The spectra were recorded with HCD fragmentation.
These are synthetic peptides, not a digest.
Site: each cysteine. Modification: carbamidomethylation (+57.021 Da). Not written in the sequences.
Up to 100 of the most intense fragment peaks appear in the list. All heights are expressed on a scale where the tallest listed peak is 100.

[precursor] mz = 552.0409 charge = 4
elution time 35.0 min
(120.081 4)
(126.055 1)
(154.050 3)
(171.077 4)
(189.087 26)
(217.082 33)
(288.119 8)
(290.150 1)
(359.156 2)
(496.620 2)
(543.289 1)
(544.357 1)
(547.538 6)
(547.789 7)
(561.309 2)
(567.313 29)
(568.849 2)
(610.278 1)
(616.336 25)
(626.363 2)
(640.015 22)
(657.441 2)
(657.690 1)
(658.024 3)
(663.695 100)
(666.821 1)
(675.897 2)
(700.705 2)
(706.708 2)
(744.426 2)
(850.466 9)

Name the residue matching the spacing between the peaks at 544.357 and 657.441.
The spacing of 113.084 matches leucine or isoleucine (L/I), whose residue mass is 113.084.

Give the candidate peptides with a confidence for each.
  SEAAFPDHVDTQHLIKQLR: 99%

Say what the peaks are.
ion	m/z
imm F	120.08
a2	189.09
b2	217.08
b3	288.12
AAF internal	290.15
b4	359.16
y12+++	496.62
y4	544.36
p-H2O++++	547.54
p-NH3++++	547.79
y14+++	567.31
y9++	568.85
y15+++	616.34
y10++	626.36
y16+++	640.02
y5	657.44
y17+++	663.70
y11++	675.90
y18+++	706.71
y12++	744.43
y14++	850.47

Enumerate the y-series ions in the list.
y4, y5, y9, y10, y11, y12, y14, y15, y16, y17 and y18.

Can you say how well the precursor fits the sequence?
With a calculated m/z of 552.0407, the error comes to +0.3 ppm.